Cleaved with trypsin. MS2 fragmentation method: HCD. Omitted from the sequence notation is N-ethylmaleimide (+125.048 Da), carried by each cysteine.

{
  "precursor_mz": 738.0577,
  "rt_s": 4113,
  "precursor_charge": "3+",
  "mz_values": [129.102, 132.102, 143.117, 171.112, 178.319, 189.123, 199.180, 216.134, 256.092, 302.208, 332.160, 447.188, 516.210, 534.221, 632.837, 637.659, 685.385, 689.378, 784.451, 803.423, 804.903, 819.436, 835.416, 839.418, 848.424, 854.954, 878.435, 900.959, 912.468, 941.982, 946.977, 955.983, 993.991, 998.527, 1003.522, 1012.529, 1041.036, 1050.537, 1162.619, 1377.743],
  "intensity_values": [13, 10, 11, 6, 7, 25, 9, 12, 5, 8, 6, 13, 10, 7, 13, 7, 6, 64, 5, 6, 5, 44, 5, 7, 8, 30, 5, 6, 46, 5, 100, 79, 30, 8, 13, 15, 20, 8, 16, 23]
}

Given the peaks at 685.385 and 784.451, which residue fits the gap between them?
The observed gap, 99.066, agrees with the residue mass of valine (V), 99.068.

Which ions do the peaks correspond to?
- 132.102: y1
- 189.123: y2
- 302.208: y3
- 835.416: y8
- 216.134: b2
- 685.385: b7
- 784.451: b8
- 632.837: b13(2+)
- 1377.743: b14
- 689.378: b14(2+)
- 819.436: b16(2+)
- 854.954: b17(2+)
- 912.468: b18(2+)
- 955.983: b19(2+)
- 1012.529: b20(2+)
- 1041.036: b21(2+)
- 171.112: y2-18
- 941.982: y19-17(2+)
- 946.977: b19-18(2+)
- 1003.522: b20-18(2+)
- 332.160: int. PYA
- 447.188: int. PYAD
- 534.221: int. PYADS

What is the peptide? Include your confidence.
SKPTTVAVGNTHALPYADSLGL
Chance of being right: 99%

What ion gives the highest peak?
Ion: b19-18(2+). m/z: 946.977. Corresponds to the first 19 residues (SKPTTVAVGNTHALPYADS), charge 2+ after loss of water.

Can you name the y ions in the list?
y1, y2, y3 and y8.

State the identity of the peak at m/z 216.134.
Identity of m/z 216.134: b2 - the first 2 residues (SK), charge 1+.

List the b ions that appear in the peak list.
b2, b7, b8, b13, b14, b16, b17, b18, b19, b20 and b21.